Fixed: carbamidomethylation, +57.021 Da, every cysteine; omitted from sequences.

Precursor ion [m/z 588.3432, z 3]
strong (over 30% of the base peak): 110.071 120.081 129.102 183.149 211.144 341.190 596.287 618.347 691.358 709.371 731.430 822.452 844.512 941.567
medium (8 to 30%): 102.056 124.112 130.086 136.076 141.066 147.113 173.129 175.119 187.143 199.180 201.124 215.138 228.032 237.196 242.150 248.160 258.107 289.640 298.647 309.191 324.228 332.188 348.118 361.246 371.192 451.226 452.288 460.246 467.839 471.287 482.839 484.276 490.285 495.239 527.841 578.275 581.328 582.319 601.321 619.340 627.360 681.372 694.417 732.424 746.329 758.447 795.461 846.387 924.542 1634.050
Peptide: M(ox)PLHTIIPLLQELTK
Posterior probability: 0.99
Theoretical neutral mass: 1762.0063 Da | Bonds covered: 11 of 14 | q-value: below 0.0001 | Source protein: WD repeat-containing protein 43 (WDR43, Q15061) | Position in protein: 497-511 | Taxon: Homo sapiens | Observed mass: 1762.008 Da | Stretches of unproven order: M1-H4
Labelled peaks: immonium E (102.056) | immonium H (110.071) | y_1-H2O (129.102) | y_1-NH3 (130.086) | y_1 (147.113) | internal-PL-CO (183.149) | internal-TI-CO (187.143) | internal-PL (211.144) | internal-TI (215.138) | internal-LQ (242.150) | y_2 (248.160) | internal-QE (258.107) | b_5-H2O++ (289.640) | b_5++ (298.647) | internal-IIP (324.228) | y_3 (361.246) | internal-LQE (371.192) | internal-PLLQ (452.288) | y_8++ (471.287) | internal-LLQE (484.276) | y_4 (490.285) | b_4 (495.239) | b_5-H2O (578.275) | internal-PLLQE (581.328) | b_5 (596.287) | y_5-NH3 (601.321) | y_5 (618.347) | a_6 (681.372) | b_6-H2O (691.358) | y_12-H2O++ (694.417) | b_6 (709.371) | y_6 (731.430) | b_7 (822.452) | y_7 (844.512) | y_8-NH3 (924.542) | y_8 (941.567)

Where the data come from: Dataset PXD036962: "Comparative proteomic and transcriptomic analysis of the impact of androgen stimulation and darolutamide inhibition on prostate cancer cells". Derived from Homo sapiens. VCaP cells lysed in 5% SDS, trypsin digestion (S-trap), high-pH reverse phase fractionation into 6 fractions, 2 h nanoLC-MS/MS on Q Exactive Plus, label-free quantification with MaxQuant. The sample: strain: VCaP; material: prostate cancer cell line. Digestion of the proteins employed trypsin. Fragmentation was carried out by HCD, with Q Exactive Plus as the instrument.